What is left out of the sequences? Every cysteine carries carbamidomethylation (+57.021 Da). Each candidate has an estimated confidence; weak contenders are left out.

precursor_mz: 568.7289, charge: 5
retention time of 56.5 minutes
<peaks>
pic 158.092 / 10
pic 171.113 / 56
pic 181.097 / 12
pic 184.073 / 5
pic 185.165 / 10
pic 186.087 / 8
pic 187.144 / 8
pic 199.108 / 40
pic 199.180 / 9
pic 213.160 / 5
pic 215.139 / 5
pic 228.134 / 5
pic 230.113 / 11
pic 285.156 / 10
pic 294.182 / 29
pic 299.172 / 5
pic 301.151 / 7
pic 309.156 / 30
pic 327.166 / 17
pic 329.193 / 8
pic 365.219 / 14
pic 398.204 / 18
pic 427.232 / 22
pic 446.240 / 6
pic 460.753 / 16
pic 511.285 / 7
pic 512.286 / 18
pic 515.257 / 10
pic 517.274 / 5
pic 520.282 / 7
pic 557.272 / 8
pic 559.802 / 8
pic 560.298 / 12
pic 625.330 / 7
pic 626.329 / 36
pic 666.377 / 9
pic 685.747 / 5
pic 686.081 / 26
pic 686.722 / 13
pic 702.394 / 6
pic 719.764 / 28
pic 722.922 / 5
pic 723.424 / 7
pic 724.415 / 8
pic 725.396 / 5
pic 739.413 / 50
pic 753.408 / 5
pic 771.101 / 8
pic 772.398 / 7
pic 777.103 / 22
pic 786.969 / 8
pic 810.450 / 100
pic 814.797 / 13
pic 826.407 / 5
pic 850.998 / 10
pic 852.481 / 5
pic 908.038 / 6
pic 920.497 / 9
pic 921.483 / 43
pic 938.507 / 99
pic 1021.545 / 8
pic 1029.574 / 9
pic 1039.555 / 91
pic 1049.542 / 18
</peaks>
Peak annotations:
329.193	y3
515.257	y5
725.396	y7
666.377	y12^2
722.922	y13^2
786.969	y14^2
850.998	y15^2
1029.574	y18^2
686.722	y18^3
724.415	y19^3
777.103	y21^3
814.797	y22^3
186.087	b2
285.156	b3
158.092	a2
723.424	y13^2+i
Sequence: NAVILGTIDEIQKLHIRTVPLGEGPR (confidence 0.90)
Mods: none
Chemical formula: C126H215N37O37
Monoisotopic mass: 2838.6080 Da
Mass error: +0.1 ppm
Protein's organism: Drosophila melanogaster
Order taken from the database: N1-A2, G6-T7, D9-I11, H15-V19, P20-L21, G22-E23, G24-R26

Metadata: The sample is from Drosophila melanogaster. Sample conditions: material: ovary; genotype: transgenic Zucchini-TurboID; treatment: bait: Zucchini-TurboID; extract: streptavidin-enriched biotinylated peptides. Digested with trypsin. These are HCD spectra acquired on Orbitrap Eclipse.